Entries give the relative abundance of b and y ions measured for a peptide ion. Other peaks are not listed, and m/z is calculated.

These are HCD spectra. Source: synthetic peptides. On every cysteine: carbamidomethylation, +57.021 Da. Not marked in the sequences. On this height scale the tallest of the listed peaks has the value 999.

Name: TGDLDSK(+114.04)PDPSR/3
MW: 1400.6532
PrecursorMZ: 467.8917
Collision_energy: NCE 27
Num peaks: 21
159.076 90 b2
175.119 30 y1
180.106 10 y3(2+)
274.103 190 b3
286.145 270 y5(2+)
359.204 669 y3
387.187 40 b4
407.214 50 y6(2+)
416.196 20 b7(2+)
450.730 40 y7(2+)
474.231 80 y4
502.214 130 b5
508.244 30 y8(2+)
564.786 40 y9(2+)
571.283 999 y5
589.246 50 b6
622.299 40 y10(2+)
650.810 60 y11(2+)
831.384 50 b7
900.453 30 y7
1015.480 20 y8

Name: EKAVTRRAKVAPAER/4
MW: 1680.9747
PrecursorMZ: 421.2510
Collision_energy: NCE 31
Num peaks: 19
175.119 210 y1
236.629 999 y4(2+)
272.148 40 y5(2+)
304.162 180 y2
375.199 609 y3
385.235 30 y10(3+)
404.251 10 b11(3+)
418.918 40 y11(3+)
421.254 250 b7(2+)
451.941 80 y12(3+)
472.251 809 y4
475.620 789 y13(3+)
503.295 50 b14(3+)
518.318 190 y14(3+)
520.820 10 b9(2+)
543.289 60 y5
570.354 10 b10(2+)
605.873 40 b11(2+)
642.357 10 y6

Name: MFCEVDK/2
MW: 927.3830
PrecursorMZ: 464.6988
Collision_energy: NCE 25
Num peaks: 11
147.113 50 y1
262.140 70 y2
279.116 160 b2
325.644 30 y5(2+)
361.208 60 y3
399.179 120 y6(2+)
439.147 30 b3
490.251 80 y4
568.189 20 b4
650.281 999 y5
797.350 909 y6

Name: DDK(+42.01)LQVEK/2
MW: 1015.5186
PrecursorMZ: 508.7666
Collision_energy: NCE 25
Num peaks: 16
147.113 300 y1
231.061 200 b2
276.155 290 y2
371.193 70 b6(2+)
375.224 410 y3
393.740 440 y6(2+)
401.167 869 b3
451.253 160 y7(2+)
503.282 569 y4
514.251 230 b4
616.366 999 y5
642.309 100 b5
741.378 100 b6
786.472 440 y6
870.420 50 b7
901.499 10 y7

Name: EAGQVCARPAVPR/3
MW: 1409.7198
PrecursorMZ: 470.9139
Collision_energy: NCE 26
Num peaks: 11
201.087 30 b2
270.169 20 y5(2+)
272.172 20 y2
348.219 50 y6(2+)
383.738 180 y7(2+)
463.753 909 y8(2+)
513.287 999 y9(2+)
539.330 110 y5
577.317 100 y10(2+)
605.827 579 y11(2+)
641.346 90 y12(2+)

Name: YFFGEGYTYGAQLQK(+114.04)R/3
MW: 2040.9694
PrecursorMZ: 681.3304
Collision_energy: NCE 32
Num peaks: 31
175.119 180 y1
311.139 509 b2
329.703 20 y4(2+)
393.733 10 y5(2+)
417.257 210 y2
429.251 30 y6(2+)
457.762 30 y7(2+)
458.207 30 b3
515.229 20 b4
539.294 100 y8(2+)
545.315 500 y3
589.817 60 y9(2+)
644.271 40 b5
658.399 559 y4
671.349 30 y10(2+)
699.860 60 y11(2+)
701.293 40 b6
764.381 20 y12(2+)
786.458 430 y5
792.892 70 y13(2+)
857.495 270 y6
864.356 20 b7
866.426 100 y14(2+)
914.517 999 y7
965.404 40 b8
1077.580 519 y8
1178.628 440 y9
1185.489 10 b10
1341.691 50 y10
1398.712 70 y11
1584.776 10 y13

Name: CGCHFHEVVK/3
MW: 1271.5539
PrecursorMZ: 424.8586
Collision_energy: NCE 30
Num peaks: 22
147.113 839 y1
218.059 130 b2
246.181 290 y2
258.078 30 b4(2+)
306.179 170 y5(2+)
345.250 120 y3
378.090 90 b3
379.713 110 y6(2+)
400.142 360 b6(2+)
448.243 240 y7(2+)
464.663 999 b7(2+)
474.292 230 y4
514.197 250 b8(2+)
515.149 100 b4
528.258 140 y8(2+)
556.769 240 y9(2+)
611.351 220 y5
662.217 60 b5
758.420 130 y6
799.276 70 b6
895.478 30 y7
928.319 110 b7

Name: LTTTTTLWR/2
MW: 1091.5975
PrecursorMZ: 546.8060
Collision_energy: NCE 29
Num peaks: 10
175.119 50 y1
215.139 290 b2
361.198 90 y2
439.740 10 y7(2+)
474.282 90 y3
575.330 200 y4
676.378 400 y5
777.425 370 y6
878.473 999 y7
979.521 240 y8